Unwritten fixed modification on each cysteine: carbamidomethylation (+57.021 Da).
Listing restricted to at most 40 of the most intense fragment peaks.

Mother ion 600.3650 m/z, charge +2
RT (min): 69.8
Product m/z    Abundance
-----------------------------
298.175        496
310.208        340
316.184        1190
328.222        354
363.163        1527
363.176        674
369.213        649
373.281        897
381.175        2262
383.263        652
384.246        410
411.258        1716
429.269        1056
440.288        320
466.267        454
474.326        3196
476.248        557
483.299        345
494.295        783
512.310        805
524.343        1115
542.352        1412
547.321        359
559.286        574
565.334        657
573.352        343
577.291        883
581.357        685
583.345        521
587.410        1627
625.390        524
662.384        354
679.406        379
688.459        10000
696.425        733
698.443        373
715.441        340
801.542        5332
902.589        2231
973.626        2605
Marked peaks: 688.46: y6+; 801.54: y7+; 474.33: y4+; 973.63: y9+; 381.18: b4-H2O+; 902.59: y8+; 587.41: y5+; 316.18: int(TLT); 429.27: int(TLTL); 373.28: y3+; 298.18: int(TLT-H2O); 328.22: int(LTL)
Proposed peptide: EPATLTLTILK
Match probability: 0.99
Elemental formula: C55H98N12O17 | Precursor mass error: -1.5 ppm | Bonds covered: 7 of 10 | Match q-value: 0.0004 | Protein match: Sex hormone-binding globulin (LOC113056090, A0A6P6L1E9) | Observed mass: 1198.715 Da | Stretches of unproven order: E1-P2, I9-K11

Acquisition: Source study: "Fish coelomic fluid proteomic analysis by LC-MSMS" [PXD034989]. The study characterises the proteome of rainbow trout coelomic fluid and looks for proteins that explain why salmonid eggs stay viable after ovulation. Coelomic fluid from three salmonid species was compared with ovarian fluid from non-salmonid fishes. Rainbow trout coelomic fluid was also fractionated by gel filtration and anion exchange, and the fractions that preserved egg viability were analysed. Cleaved with trypsin. Mass spectrometer: timsTOF Pro.